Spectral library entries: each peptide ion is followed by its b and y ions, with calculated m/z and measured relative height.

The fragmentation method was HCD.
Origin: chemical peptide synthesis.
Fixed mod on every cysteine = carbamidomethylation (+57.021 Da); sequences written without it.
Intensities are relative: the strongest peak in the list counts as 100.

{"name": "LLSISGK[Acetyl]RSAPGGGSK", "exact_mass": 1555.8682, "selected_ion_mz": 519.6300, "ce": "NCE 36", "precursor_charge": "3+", "ions": [[147.113, 6, "y1"], [227.175, 14, "b2"], [234.145, 5, "y2"], [291.166, 4, "y3"], [314.207, 3, "b3"], [348.188, 4, "y4"], [405.209, 3, "y5"], [502.262, 22, "y6"], [522.283, 7, "y11++"], [565.799, 38, "y12++"], [573.299, 1, "y7"], [622.341, 16, "y13++"], [660.331, 3, "y8"], [665.857, 100, "y14++"], [722.399, 20, "y15++"], [816.432, 2, "y9"], [1043.559, 5, "y11"], [1130.591, 15, "y12"]]}

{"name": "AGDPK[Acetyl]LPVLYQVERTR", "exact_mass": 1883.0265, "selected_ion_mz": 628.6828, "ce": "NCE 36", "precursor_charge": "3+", "ions": [[129.066, 9, "b2"], [175.119, 6, "y1"], [244.093, 8, "b3"], [276.167, 2, "y2"], [432.268, 5, "y3"], [476.254, 2, "y7++"], [511.251, 3, "b5"], [532.796, 5, "y8++"], [561.310, 2, "y4"], [582.330, 4, "y9++"], [624.335, 2, "b6"], [630.857, 100, "y10++"], [660.379, 2, "y5"], [687.399, 50, "y11++"], [772.451, 26, "y12++"], [788.437, 2, "y6"], [820.978, 32, "y13++"], [951.501, 3, "y7"], [1064.585, 2, "y8"], [1163.653, 2, "y9"], [1260.706, 5, "y10"]]}

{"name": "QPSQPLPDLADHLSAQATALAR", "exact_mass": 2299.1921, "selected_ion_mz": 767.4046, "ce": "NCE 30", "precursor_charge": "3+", "ions": [[175.119, 7, "y1"], [226.119, 4, "b2"], [313.151, 23, "b3"], [430.277, 3, "y4"], [441.209, 2, "b4"], [531.325, 6, "y5"], [569.820, 7, "y11++"], [602.362, 8, "y6"], [627.333, 12, "y12++"], [650.320, 1, "b12++"], [662.852, 2, "y13++"], [719.394, 14, "y14++"], [730.421, 11, "y7"], [776.908, 4, "y15++"], [801.458, 15, "y8"], [825.434, 100, "y16++"], [881.976, 10, "y17++"], [888.490, 54, "y9"], [930.502, 61, "y18++"], [971.487, 1, "b19++"], [1001.574, 23, "y10"], [1038.048, 6, "y20++"], [1138.633, 11, "y11"], [1253.660, 7, "y12"], [1324.697, 4, "y13"]]}

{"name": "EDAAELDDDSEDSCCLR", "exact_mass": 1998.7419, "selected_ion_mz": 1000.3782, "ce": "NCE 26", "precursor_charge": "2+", "ions": [[175.119, 9, "y1"], [245.077, 6, "b2"], [316.114, 25, "b3"], [387.151, 19, "b4"], [448.234, 12, "y3"], [516.194, 31, "b5"], [608.264, 10, "y4"], [629.278, 11, "b6"], [695.296, 24, "y5"], [742.785, 6, "y12++"], [810.323, 22, "y6"], [939.366, 14, "y7"], [1026.398, 27, "y8"], [1141.425, 26, "y9"], [1256.452, 34, "y10"], [1371.479, 100, "y11"], [1484.563, 67, "y12"], [1613.605, 31, "y13"]]}

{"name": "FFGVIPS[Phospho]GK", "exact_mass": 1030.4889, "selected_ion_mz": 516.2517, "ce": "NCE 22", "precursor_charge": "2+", "ions": [[147.113, 3, "y1"], [295.144, 47, "b2"], [352.166, 11, "b3"], [442.717, 8, "y8++"], [451.234, 15, "b4"], [468.185, 23, "y4"], [564.318, 8, "b5"], [581.269, 24, "y5"], [680.338, 5, "y6"], [737.359, 100, "y7"], [884.428, 9, "y8"]]}

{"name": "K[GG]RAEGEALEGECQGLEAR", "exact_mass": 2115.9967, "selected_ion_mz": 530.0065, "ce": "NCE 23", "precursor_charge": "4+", "ions": [[175.119, 3, "y1"], [244.645, 4, "y4++"], [246.156, 12, "y2"], [337.185, 4, "y6++"], [375.199, 29, "y3"], [393.199, 3, "b6++"], [417.200, 25, "y7++"], [428.717, 22, "b7++"], [428.877, 13, "b11+++"], [482.221, 9, "b12+++"], [485.259, 33, "b8++"], [488.283, 17, "y4"], [543.914, 13, "b14+++"], [545.304, 100, "y5"], [549.781, 54, "b9++"], [574.754, 5, "y10++"], [578.291, 47, "b10++"], [631.296, 6, "y11++"], [642.813, 86, "b11++"], [656.347, 12, "b5"], [673.363, 41, "y6"], [722.828, 24, "b12++"], [731.336, 5, "y13++"], [785.390, 8, "b6"], [786.857, 5, "b13++"], [815.368, 22, "b14++"], [833.393, 14, "y7"], [856.427, 14, "b7"], [969.511, 8, "b8"]]}

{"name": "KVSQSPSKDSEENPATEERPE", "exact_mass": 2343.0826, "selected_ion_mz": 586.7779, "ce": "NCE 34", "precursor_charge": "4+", "ions": [[148.060, 2, "y1"], [228.171, 7, "b2"], [245.113, 13, "y2"], [265.650, 2, "b5++"], [315.203, 4, "b3"], [380.677, 5, "y6++"], [401.214, 10, "y3"], [443.261, 8, "b4"], [464.722, 25, "y8++"], [472.892, 1, "b13+++"], [479.254, 3, "b9++"], [505.242, 2, "b14+++"], [522.770, 3, "b10++"], [530.257, 31, "y4"], [587.291, 21, "b11++"], [651.812, 32, "b12++"], [659.299, 26, "y5"], [677.303, 2, "y18+++"], [708.834, 84, "b13++"], [714.378, 4, "b7"], [760.347, 100, "y6"], [792.879, 2, "b15++"], [831.384, 12, "y7"], [928.437, 6, "y8"]]}

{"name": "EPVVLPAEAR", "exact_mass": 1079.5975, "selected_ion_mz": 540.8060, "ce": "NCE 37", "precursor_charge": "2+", "ions": [[175.119, 8, "y1"], [227.103, 2, "b2"], [246.156, 21, "y2"], [272.148, 10, "y5++"], [326.171, 3, "b3"], [328.690, 1, "y6++"], [375.199, 2, "y3"], [425.239, 2, "b4"], [446.236, 4, "y4"], [543.289, 100, "y5"], [656.373, 38, "y6"], [755.441, 23, "y7"], [854.509, 11, "y8"]]}

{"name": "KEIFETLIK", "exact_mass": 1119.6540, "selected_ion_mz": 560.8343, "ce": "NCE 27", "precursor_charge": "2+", "ions": [[147.113, 50, "y1"], [258.145, 14, "b2"], [260.197, 23, "y2"], [371.229, 18, "b3"], [373.281, 5, "y3"], [474.329, 23, "y4"], [603.371, 14, "y5"], [647.340, 9, "b5"], [748.388, 14, "b6"], [750.440, 55, "y6"], [861.472, 41, "b7"], [863.524, 100, "y7"], [974.556, 32, "b8"], [992.566, 100, "y8"]]}

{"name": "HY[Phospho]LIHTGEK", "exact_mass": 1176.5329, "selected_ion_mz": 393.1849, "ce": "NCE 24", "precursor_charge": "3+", "ions": [[147.113, 25, "y1"], [276.155, 4, "y2"], [286.145, 27, "y5++"], [333.177, 15, "y3"], [342.687, 1, "y6++"], [372.665, 41, "b5++"], [381.096, 15, "b2"], [399.229, 2, "y7++"], [423.189, 21, "b6++"], [434.225, 65, "y4"], [451.700, 28, "b7++"], [494.180, 31, "b3"], [516.221, 100, "b8++"], [520.744, 25, "y8++"], [571.283, 16, "y5"], [607.264, 47, "b4"], [684.367, 3, "y6"], [744.323, 10, "b5"]]}

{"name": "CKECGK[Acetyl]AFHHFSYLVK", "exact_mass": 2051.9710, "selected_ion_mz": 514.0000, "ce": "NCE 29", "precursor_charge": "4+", "ions": [[147.113, 48, "y1"], [246.181, 17, "y2"], [289.133, 11, "b2"], [289.607, 2, "b4++"], [359.265, 5, "y3"], [393.210, 3, "y9+++"], [403.170, 13, "b6++"], [418.175, 16, "b3"], [447.248, 25, "y7++"], [473.591, 3, "y11+++"], [482.213, 2, "b11+++"], [492.598, 6, "y12+++"], [511.224, 10, "b12+++"], [515.777, 36, "y8++"], [522.329, 10, "y4"], [545.942, 6, "y13+++"], [565.578, 7, "b13+++"], [578.206, 2, "b4"], [580.752, 10, "b9++"], [589.311, 27, "y9++"], [609.361, 20, "y5"], [624.830, 100, "y10++"], [631.654, 14, "y15+++"], [635.228, 14, "b5"], [649.282, 15, "b10++"], [709.883, 17, "y11++"], [738.393, 27, "y12++"], [756.429, 20, "y6"], [766.332, 7, "b12++"], [805.333, 3, "b6"], [847.864, 20, "b13++"], [893.488, 24, "y7"], [904.406, 14, "b14++"]]}

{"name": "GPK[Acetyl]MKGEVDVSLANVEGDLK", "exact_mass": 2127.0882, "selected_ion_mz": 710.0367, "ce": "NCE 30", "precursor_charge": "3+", "ions": [[147.113, 9, "y1"], [155.081, 2, "b2"], [260.197, 19, "y2"], [325.187, 20, "b3"], [375.224, 2, "y3"], [385.697, 4, "b7++"], [432.245, 16, "y4"], [435.231, 8, "b8++"], [456.228, 9, "b4"], [492.745, 51, "b9++"], [542.279, 19, "b10++"], [561.288, 27, "y5"], [584.323, 5, "b5"], [585.795, 21, "b11++"], [641.344, 2, "b6"], [642.337, 4, "b12++"], [660.356, 17, "y6"], [677.855, 4, "b13++"], [734.877, 1, "b14++"], [770.387, 10, "b7"], [774.399, 58, "y7"], [784.411, 4, "b15++"], [845.436, 100, "y8"], [869.455, 14, "b8"], [958.520, 28, "y9"], [984.482, 38, "b9"], [987.514, 2, "y18++"], [1045.552, 46, "y10"], [1083.550, 14, "b10"], [1144.621, 6, "y11"], [1170.582, 15, "b11"], [1259.648, 4, "y12"], [1283.666, 2, "b12"]]}